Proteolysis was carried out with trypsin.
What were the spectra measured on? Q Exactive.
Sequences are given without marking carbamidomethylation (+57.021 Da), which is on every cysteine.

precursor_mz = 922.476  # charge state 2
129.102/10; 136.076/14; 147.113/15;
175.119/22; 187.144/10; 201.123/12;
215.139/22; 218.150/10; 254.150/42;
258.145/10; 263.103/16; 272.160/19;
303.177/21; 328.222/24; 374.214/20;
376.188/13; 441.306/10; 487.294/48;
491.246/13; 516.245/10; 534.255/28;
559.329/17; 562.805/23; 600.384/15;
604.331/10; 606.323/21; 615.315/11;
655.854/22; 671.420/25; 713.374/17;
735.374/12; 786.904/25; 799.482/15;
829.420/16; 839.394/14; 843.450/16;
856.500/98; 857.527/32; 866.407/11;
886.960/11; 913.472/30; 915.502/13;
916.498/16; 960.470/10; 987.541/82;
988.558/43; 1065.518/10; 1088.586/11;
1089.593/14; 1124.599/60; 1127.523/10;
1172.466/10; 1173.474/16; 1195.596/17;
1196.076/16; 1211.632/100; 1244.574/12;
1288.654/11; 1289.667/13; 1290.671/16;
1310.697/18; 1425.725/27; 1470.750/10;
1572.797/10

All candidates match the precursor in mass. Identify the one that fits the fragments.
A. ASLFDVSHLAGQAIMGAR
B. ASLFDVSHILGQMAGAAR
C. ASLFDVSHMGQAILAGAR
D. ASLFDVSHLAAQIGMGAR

C fits best.

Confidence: 0.99
Peak assignments:
ion	m/z
y12	1211.632
y9	856.500
y10	987.541
y11	1124.599
y5	487.294
b3-H2O	254.150
p-H2O++	913.472
b5	534.255
y14	1425.725
y15++	786.904
y7	671.420
y11++	562.805
y1	175.119
y13++	655.854
y3	303.177
y12++	606.323
y4	374.214
b3	272.160
y13	1310.697
y14++	713.374
int. FD	263.103
y16++	843.450
y8	799.482
y6	600.384
b8-H2O	839.394
int. LFD	376.188
b12	1244.574
int. SL	201.123
y17++	886.960
b6-H2O	615.315
y15	1572.797
b5-H2O	516.245
b14	1470.750